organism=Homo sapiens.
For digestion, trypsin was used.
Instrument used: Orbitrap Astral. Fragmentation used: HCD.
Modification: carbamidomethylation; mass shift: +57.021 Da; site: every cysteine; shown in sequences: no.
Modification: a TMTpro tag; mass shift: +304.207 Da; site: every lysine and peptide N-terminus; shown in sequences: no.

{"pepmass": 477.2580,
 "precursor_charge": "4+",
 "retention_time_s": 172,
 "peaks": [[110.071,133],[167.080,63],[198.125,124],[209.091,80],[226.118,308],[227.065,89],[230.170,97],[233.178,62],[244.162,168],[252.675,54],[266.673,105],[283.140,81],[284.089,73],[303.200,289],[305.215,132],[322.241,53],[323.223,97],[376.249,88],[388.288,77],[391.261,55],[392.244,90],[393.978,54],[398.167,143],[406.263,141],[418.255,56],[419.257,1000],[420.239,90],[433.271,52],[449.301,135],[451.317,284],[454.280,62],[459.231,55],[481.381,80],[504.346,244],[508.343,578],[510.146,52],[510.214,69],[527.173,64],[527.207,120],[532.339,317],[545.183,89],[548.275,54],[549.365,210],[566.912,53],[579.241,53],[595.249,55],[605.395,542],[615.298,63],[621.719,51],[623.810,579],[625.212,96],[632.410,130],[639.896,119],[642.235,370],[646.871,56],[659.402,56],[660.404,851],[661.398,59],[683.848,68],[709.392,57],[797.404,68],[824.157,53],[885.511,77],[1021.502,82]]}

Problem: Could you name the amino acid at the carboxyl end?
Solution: It is lysine (K).

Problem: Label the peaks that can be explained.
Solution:
* 451.317 = y1 +K
* 508.343 = y2 +G
* 605.395 = y3 +P
* 303.200 = y3²⁺
* 1021.502 = y7
* 623.810 = y9²⁺ +PQ
* 419.257 = b1 +N
* 532.339 = b2 +L
* 660.404 = b3 +Q
* 885.511 = b5 +PQ
* 615.298 = y9-NH3²⁺
* 391.261 = a1
* 504.346 = a2
* 632.410 = a3
* 198.125 = int(QP-CO)
* 226.118 = int(QP)
* 283.140 = int(PQG)
* 398.167 = int(PQGD)
* 527.207 = int(PQGDE)
* 642.235 = int(PQGDED)
* 305.215 = intact tag

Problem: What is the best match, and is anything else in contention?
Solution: {"NLQPQGDEDPGK": "near certain, 99%"}